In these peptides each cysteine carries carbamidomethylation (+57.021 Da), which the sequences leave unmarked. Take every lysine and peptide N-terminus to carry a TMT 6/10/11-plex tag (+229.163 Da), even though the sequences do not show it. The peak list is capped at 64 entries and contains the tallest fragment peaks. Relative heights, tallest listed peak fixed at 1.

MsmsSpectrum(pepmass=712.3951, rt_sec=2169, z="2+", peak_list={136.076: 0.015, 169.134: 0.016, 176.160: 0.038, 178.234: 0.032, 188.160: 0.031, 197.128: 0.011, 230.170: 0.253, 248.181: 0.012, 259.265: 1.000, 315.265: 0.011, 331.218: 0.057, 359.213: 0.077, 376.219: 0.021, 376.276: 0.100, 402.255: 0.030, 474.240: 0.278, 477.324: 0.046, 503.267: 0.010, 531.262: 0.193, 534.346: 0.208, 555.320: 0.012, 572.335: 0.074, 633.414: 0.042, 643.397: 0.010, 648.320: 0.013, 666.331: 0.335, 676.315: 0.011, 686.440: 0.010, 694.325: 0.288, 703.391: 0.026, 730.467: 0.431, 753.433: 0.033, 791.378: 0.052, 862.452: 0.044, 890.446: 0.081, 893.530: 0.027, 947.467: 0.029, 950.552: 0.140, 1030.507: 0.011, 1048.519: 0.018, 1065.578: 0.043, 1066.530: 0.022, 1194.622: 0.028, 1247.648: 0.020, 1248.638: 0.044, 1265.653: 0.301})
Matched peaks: {"376.276": "y1", "477.324": "y2", "534.346": "y3", "633.414": "y4", "730.467": "y5", "893.530": "y6", "950.552": "y7", "1065.578": "y8", "359.213": "b1", "474.240": "b2", "531.262": "b3", "694.325": "b4", "791.378": "b5", "890.446": "b6", "947.467": "b7", "1048.519": "b8", "676.315": "b4-H2O", "1030.507": "b8-H2O", "331.218": "a1", "503.267": "a3", "666.331": "a4", "862.452": "a6", "703.391": "precursor-H2O^2", "169.134": "internal PV-CO", "197.128": "internal PV", "136.076": "immonium Y", "230.170": "cleaved tag"}
What it could be: {"EDGYPVGTK": "almost certain, 99%"}
Modified residues: only the fixed ones; Formula: C58[13C]8H104N12[15N]2O20; Error: -0.3 ppm; Protein: Stage V sporulation protein AD (spoVAD, P40869); Residues: 249-257; Taxon: Bacillus subtilis; Observed mass: 1422.776 Da

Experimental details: Origin (species): Bacillus subtilis PY79. Experimental condition: strain: PY79; material: mature spores; extract: high pH reversed-phase peptide fraction; fraction: 2. Peptides were produced with trypsin as the protease. Measurements were performed with Orbitrap Fusion as the instrument.